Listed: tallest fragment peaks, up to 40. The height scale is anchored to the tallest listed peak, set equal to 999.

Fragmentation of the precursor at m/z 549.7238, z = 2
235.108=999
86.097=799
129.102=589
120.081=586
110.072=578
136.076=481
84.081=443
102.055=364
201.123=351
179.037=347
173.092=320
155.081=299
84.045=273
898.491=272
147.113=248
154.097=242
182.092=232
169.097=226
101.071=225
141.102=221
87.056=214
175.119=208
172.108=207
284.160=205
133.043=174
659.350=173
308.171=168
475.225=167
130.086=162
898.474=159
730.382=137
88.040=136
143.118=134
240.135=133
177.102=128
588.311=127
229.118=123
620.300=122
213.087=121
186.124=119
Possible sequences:
1) AEC[Carbamidomethyl]DAFEEK (tentative)
Observed mass: 1097.433 Da
Interpreted peaks:
147.11  y(1) +K
129.10  y(1)-H2O
130.09  y(1)-NH3
173.09  a(2)
84.05  imm. E-H2O
84.08  imm. K-NH3
88.04  imm. D
102.06  imm. E
120.08  imm. F
133.04  imm. C(cam)

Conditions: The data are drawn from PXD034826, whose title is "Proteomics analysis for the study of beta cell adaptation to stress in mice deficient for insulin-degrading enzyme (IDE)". Species of origin: Mus musculus. Digestion was done with trypsin. The instrument was timsTOF. The peak lists were processed by MaxQuant, which moves fragments of known charge to their 1+ m/z.